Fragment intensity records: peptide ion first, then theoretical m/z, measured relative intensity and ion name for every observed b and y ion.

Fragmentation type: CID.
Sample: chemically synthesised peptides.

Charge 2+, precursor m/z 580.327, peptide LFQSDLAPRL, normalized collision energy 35
<peaks>
261.16 13 b2+
285.19 1 y5++
288.20 3 y2+
342.71 2 y6++
385.26 100 y3+
386.22 19 y7++
389.22 15 b3+
450.25 52 y8++
456.29 64 y4+
476.25 7 b4+
514.78 86 b9++
523.79 33 y9++
569.38 35 y5+
591.28 11 b5+
684.40 17 y6+
704.36 29 b6+
771.44 48 y7+
775.40 54 b7+
872.45 4 b8+
899.49 40 y8+
1028.55 9 b9+
1046.56 3 y9+
</peaks>

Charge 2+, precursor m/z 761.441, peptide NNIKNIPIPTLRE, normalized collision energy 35
<peaks>
229.09 4 b2+
304.16 1 y2+
342.18 12 b3+
469.79 3 y8++
470.27 2 b4+
518.29 1 y4+
584.32 7 b5+
590.86 7 y10++
615.35 32 y5+
647.40 6 y11++
687.91 8 b12++
697.40 22 b6+
704.42 3 y12++
728.43 3 y6+
794.45 1 b7+
825.48 100 y7+
907.54 10 b8+
938.57 19 y8+
1052.61 37 y9+
1180.70 16 y10+
1293.79 1 y11+
</peaks>

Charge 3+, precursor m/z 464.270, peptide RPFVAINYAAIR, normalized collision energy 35
<peaks>
175.12 11 y1+
201.12 2 b3++
215.64 2 y4++
250.65 7 b4++
254.16 6 b2+
286.17 9 b5++
288.20 24 y2+
297.17 17 y5++
342.71 48 b6++
354.20 48 y6++
359.24 100 y3+
399.73 61 b7++
401.23 11 b3+
410.74 20 y7++
430.28 91 y4+
446.26 78 y8++
481.27 91 b8++
495.79 4 y9++
500.30 13 b4+
516.78 57 b9++
552.30 26 b10++
569.32 7 y10++
571.34 56 b5+
593.34 61 y5+
608.85 15 b11++
617.85 11 y11++
684.42 39 b6+
707.38 48 y6+
798.46 28 b7+
820.47 2 y7+
961.53 2 b8+
</peaks>

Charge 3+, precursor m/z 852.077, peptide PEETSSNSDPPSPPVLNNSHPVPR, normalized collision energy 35
<peaks>
356.15 1 b3+
457.19 1 b4+
468.29 2 y4+
663.87 15 y12++
707.38 1 y13++
745.30 1 b7+
755.91 1 y14++
804.44 100 y15++
806.43 2 y7+
832.33 1 b8+
905.47 3 y17++
947.36 28 b9+
962.49 3 y18++
1006.00 4 y19++
1033.55 1 y9+
1044.41 1 b10+
1049.52 4 y20++
1100.04 2 y21++
1164.56 4 y22++
1228.50 3 b12+
1229.67 3 y11+
1326.73 1 y12+
</peaks>

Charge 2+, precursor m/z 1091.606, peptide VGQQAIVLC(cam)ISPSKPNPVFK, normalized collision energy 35
<peaks>
393.25 2 y3+
413.21 4 b4+
484.25 8 b5+
490.30 13 y4+
550.81 2 y10++
597.34 16 b6+
604.35 3 y5+
607.35 2 y11++
687.37 2 y12++
696.40 16 b7+
701.40 42 y6+
741.41 2 b14++
793.44 8 y14++
809.49 23 b8+
829.49 10 y7+
846.96 2 b16++
849.98 5 y15++
885.50 16 y16++
895.49 3 b17++
916.53 7 y8+
945.02 6 b18++
949.53 13 y17++
969.52 19 b9+
1013.58 100 y9+
1018.55 6 b19++
1042.07 8 y19++
1082.60 26 b10+
1100.61 44 y10+
1169.63 13 b11+
1213.69 40 y11+
1266.69 2 b12+
1353.72 2 b13+
1373.72 79 y12+
1481.81 6 b14+
1486.81 74 y13+
1578.87 2 b15+
1585.88 48 y14+
1692.91 12 b16+
1698.96 13 y15+
1770.00 5 y16+
1889.03 4 b18+
</peaks>

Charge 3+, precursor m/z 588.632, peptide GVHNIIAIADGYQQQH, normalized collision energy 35
<peaks>
261.15 1 b5++
270.63 3 y4++
284.14 6 y2+
317.69 2 b6++
352.16 11 y5++
353.21 7 b7++
380.67 11 y6++
408.20 1 b4+
409.75 53 b8++
412.19 27 y3+
438.19 26 y7++
445.27 40 b9++
473.70 31 y8++
502.78 23 b10++
521.28 13 b5+
530.25 15 y9++
531.29 27 b11++
540.25 40 y4+
565.76 12 y10++
612.82 11 b12++
622.31 3 y11++
634.37 13 b6+
676.85 43 b13++
678.85 4 y12++
703.32 27 y5+
705.40 30 b7+
735.87 5 y13++
740.88 29 b14++
760.34 37 y6+
804.40 13 y14++
804.91 30 b15++
818.49 29 b8+
875.36 100 y7+
889.53 14 b9+
946.40 15 y8+
1004.55 7 b10+
1061.57 6 b11+
</peaks>

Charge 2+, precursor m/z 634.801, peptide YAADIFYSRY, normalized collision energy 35
<peaks>
235.11 17 b2+
306.14 6 b3+
338.18 7 y2+
421.17 17 b4+
425.21 27 y3+
517.75 3 y8++
534.26 46 b5+
544.26 60 b9++
588.28 44 y4+
681.32 20 b6+
735.35 100 y5+
844.39 10 b7+
848.43 23 y6+
931.42 3 b8+
963.46 17 y7+
1034.49 36 y8+
1087.52 14 b9+
1105.53 2 y9+
</peaks>

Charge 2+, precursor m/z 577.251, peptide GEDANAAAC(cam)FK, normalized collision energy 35
<peaks>
187.07 9 b2+
294.18 19 y2+
302.10 14 b3+
373.14 21 b4+
454.21 57 y3+
484.22 18 y9++
487.18 14 b5+
525.25 77 y4+
558.22 34 b6+
596.29 100 y5+
629.25 14 b7+
667.32 58 y6+
700.29 22 b8+
781.37 57 y7+
852.40 19 y8+
860.32 14 b9+
967.43 38 y9+
1007.39 15 b10+
</peaks>

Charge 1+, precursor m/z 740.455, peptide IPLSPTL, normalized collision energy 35
<peaks>
211.14 3 b2+
233.15 9 y2+
324.23 7 b3+
330.20 77 y3+
411.26 100 b4+
417.23 52 y4+
508.31 7 b5+
530.32 3 y5+
609.36 49 b6+
627.37 99 y6+
</peaks>

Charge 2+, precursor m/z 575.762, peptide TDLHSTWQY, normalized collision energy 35
<peaks>
182.08 15 y1+
217.08 2 b2+
310.14 11 y2+
421.20 10 b7++
467.22 25 b4+
485.22 100 b8++
496.22 6 y3+
554.26 3 b5+
655.30 9 b6+
684.30 3 y5+
821.36 2 y6+
841.38 31 b7+
934.44 3 y7+
969.44 55 b8+
</peaks>

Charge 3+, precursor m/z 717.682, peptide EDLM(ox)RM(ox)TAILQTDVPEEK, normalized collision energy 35
<peaks>
245.08 2 b2+
276.16 10 y2+
358.16 2 b3+
405.20 3 y3+
455.19 4 b7++
473.23 10 y8++
490.71 15 b8++
502.25 100 y4+
505.20 2 b4+
529.77 18 y9++
547.25 46 b9++
586.31 5 y10++
601.32 28 y5+
603.80 41 b10++
661.30 5 b5+
667.83 48 b11++
672.36 4 y12++
775.86 26 b13++
808.33 3 b6+
817.39 73 y7+
823.92 2 y14++
825.40 77 b14++
873.92 2 b15++
897.44 9 y15++
909.38 2 b7+
938.45 5 b16++
945.45 51 y8+
953.98 3 y16++
980.42 12 b8+
1002.97 17 b17++
1011.50 1 y17++
1058.54 20 y9+
1093.50 26 b9+
1171.62 6 y10+
1206.59 10 b10+
</peaks>

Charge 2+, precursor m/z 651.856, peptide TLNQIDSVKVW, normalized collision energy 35
<peaks>
205.10 20 y1+
215.14 5 b2+
304.17 34 y2+
329.18 4 b3+
432.26 62 y3+
457.24 11 b4+
500.28 6 b9++
531.33 10 y4+
544.79 29 y9++
549.81 31 b10++
570.32 40 b5+
601.33 15 y10++
618.36 20 y5+
685.35 14 b6+
733.39 65 y6+
772.38 4 b7+
846.47 29 y7+
871.45 42 b8+
974.53 11 y8+
999.55 27 b9+
1088.57 34 y9+
1098.62 100 b10+
</peaks>

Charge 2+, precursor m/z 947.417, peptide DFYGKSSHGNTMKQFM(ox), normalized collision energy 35
<peaks>
313.12 2 y2+
426.17 2 b3+
441.18 1 y3+
483.19 2 b4+
569.28 6 y4+
611.28 1 b5+
698.31 4 b6+
700.32 4 y5+
706.33 2 y12++
727.33 5 b13++
734.84 10 y13++
785.35 3 b7+
791.36 15 b14++
801.36 4 y6+
816.37 10 y14++
864.89 42 b15++
889.90 34 y15++
915.41 100 y7+
922.41 11 b8+
972.43 9 y8+
979.43 2 b9+
1093.47 4 b10+
1109.49 6 y9+
1194.52 3 b11+
1196.52 5 y10+
1283.55 8 y11+
1325.56 7 b12+
1453.65 10 b13+
1468.67 1 y13+
1581.71 1 b14+
</peaks>

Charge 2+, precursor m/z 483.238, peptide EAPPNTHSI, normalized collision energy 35
<peaks>
374.17 4 b7++
383.20 100 y7++
417.69 1 b8++
457.24 2 y4+
668.34 4 y6+
765.39 4 y7+
</peaks>